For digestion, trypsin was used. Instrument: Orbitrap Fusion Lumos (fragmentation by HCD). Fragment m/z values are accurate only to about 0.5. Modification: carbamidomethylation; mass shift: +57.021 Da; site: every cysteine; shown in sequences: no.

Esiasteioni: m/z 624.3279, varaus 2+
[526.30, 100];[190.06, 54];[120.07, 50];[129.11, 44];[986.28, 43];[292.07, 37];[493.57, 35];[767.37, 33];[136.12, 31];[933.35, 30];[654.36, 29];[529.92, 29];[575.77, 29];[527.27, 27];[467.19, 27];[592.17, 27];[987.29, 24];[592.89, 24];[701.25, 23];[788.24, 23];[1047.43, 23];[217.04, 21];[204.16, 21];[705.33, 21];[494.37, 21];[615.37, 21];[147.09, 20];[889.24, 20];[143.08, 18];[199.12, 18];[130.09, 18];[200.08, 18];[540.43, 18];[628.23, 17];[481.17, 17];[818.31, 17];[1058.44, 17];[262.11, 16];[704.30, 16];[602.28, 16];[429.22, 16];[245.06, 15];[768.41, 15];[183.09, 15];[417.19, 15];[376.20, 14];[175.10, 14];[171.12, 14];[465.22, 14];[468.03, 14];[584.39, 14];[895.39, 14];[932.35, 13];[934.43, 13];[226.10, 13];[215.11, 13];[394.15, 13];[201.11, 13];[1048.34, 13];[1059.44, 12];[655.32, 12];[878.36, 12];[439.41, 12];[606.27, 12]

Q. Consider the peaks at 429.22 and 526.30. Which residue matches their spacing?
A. Gap: 97.08 | Match: proline (P) | Residue mass: 97.05

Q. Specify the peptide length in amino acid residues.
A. 10 residues long.

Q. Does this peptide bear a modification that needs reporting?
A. Yes (acetylation on the N-terminus and oxidation on M1).

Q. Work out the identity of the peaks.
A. y1-H2O at 129.11, Y immonium at 136.12, y1 at 147.09, b1 at 190.06, y2 at 204.16, y4 at 429.22, b3 at 481.17, y5 at 526.30, y5 M+1 at 527.27, y9 2+ at 529.92, precursor-H2O 2+ at 615.37, y6 at 654.36, y6 M+1 at 655.32, b5-H2O at 704.30, b5-NH3 at 705.33, y7 at 767.37, y7 M+1 at 768.41, y8 at 895.39

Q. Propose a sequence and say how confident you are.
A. {"(+42.01)-M(+15.99)YQLKPPQGK": "near certain"}

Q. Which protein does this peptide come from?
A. Uncharacterized protein (A0A913XY70), residues 1 to 10.

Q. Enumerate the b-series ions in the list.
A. b1 and b3.

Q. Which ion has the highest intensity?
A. m/z 526.30 corresponds to y5, i.e. the last 5 residues (PPQGK), charge 1+.

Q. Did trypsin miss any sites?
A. Zero.